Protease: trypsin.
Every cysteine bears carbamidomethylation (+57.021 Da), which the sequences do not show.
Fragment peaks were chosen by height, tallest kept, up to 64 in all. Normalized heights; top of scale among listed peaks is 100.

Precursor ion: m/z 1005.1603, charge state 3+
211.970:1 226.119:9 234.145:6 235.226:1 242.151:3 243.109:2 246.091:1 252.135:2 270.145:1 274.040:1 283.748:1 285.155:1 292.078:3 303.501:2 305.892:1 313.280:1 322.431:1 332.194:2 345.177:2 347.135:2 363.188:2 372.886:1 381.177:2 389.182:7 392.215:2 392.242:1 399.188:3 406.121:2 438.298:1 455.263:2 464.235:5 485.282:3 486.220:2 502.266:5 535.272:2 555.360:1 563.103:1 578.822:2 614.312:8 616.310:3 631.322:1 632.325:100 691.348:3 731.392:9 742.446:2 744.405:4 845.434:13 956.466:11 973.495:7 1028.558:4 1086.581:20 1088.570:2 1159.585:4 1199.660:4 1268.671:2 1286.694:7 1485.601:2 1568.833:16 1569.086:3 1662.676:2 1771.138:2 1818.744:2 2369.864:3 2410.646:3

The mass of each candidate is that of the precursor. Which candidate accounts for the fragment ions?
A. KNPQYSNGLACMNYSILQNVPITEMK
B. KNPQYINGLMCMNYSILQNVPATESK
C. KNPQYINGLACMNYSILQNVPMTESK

It is B, KNPQYINGLMCMNYSILQNVPATESK.

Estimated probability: 0.99
Marked peaks: 226.119: b2-NH3, 234.145: y2, 242.151: int LQ, 243.109: int QN, 246.091: int MN, 252.135: int PAT-H2O, 270.145: int PAT, 285.155: int ING, 292.078: int MC, 345.177: y3-H2O, 363.188: y3, 389.182: int PQY, 399.188: int PATE, 406.121: int CMN, 455.263: int LQNV, 464.235: y4, 486.220: int PATES, 502.266: int PQYI, 535.272: y5, 614.312: y6-H2O, 616.310: int PQYIN, 631.322: b5, 632.325: y6, 731.392: y7, 744.405: b6, 845.434: y8, 956.466: y9-NH3, 973.495: y9, 1028.558: b9, 1086.581: y10, 1159.585: b10, 1199.660: y11, 1286.694: y12